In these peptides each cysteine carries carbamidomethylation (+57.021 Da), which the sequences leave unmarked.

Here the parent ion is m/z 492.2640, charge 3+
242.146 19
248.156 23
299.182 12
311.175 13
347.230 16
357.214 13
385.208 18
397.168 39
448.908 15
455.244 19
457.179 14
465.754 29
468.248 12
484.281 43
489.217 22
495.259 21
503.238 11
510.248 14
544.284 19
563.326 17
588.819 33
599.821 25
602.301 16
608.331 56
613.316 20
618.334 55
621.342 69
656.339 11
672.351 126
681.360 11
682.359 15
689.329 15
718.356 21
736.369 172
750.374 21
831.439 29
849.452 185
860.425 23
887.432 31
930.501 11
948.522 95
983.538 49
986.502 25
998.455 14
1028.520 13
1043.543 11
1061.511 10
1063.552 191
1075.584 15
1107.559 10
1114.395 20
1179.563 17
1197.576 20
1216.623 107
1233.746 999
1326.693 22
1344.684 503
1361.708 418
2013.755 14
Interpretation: IQGIDVIDHHVTK 0.99
Mods: none
Matched intensity: 58%
Bond coverage: 11 of 12
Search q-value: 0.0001
From protein: Methyltransferase domain-containing protein (PDIGIT_LOCUS12549, A0A9W4UNT0)
Protein positions: 98-110
Measured neutral mass: 1473.770 Da
Fragment matches: 248.156: y2; 347.230: y3; 484.281: y4; 621.342: y5; 311.175: y5(2+); 736.369: y6; 849.452: y7; 948.522: y8; 1063.552: y9; 588.819: y10(2+); 1361.708: y12; 681.360: y12(2+); 242.146: b2; 718.356: y6-18; 831.439: y7-18; 930.501: y8-18; 465.754: y8-18(2+); 1216.623: y11-17; 1344.684: y12-17; 672.351: y12-18(2+); 510.248: b5-17; 608.331: b6-18; 656.339: b12-17(2+); 385.208: int. GIDV; 489.217: int. DHHV

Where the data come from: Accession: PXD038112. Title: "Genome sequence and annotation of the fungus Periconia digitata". The sample material stems from Periconia digitata. Sample details: strain: Y3 (CNCM I-4278); material: mycelium. Protease: trypsin. The mass spectrometer was timsTOF Pro.